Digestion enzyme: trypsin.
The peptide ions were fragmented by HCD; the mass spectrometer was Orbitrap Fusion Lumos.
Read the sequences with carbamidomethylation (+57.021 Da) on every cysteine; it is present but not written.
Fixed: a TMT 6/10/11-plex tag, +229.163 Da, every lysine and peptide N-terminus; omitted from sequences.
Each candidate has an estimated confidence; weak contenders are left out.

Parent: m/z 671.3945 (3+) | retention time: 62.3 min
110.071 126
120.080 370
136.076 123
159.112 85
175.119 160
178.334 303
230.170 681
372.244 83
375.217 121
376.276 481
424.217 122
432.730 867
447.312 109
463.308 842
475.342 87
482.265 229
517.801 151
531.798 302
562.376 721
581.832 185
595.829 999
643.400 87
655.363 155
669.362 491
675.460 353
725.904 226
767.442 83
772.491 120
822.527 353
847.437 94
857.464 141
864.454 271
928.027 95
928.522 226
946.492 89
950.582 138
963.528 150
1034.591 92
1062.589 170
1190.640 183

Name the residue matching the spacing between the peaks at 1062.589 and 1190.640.
Between the peaks lies a gap of 128.051, matching glutamine (Q), for which the residue mass is 128.059.

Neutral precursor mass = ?
A neutral mass of 2011.162 Da follows from (m/z − 1.00728) × 3.

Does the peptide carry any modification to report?
No modification to report.

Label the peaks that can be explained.
110.071 is Imm-H | 120.080 is Imm-F | 230.170 is intact tag | 375.217 is b4++ | 376.276 is y1 | 424.217 is b5-NH3++ | 432.730 is b5++ | 463.308 is y2 | 482.265 is b6++ | 531.798 is b7++ | 562.376 is y3 | 595.829 is b8++ | 669.362 is b9++ | 675.460 is y4 | 725.904 is b10++ | 822.527 is y5 | 864.454 is b5 | 946.492 is b6-NH3 | 950.582 is y6 | 963.528 is b6 | 1034.591 is a7 | 1062.589 is b7 | 1190.640 is b8

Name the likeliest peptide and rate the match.
* HRPEDVVQFLVSK: almost certain

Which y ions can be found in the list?
y1, y2, y3, y4, y5 and y6.

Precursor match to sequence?
Error -0.2 ppm vs. calculated m/z 671.3946.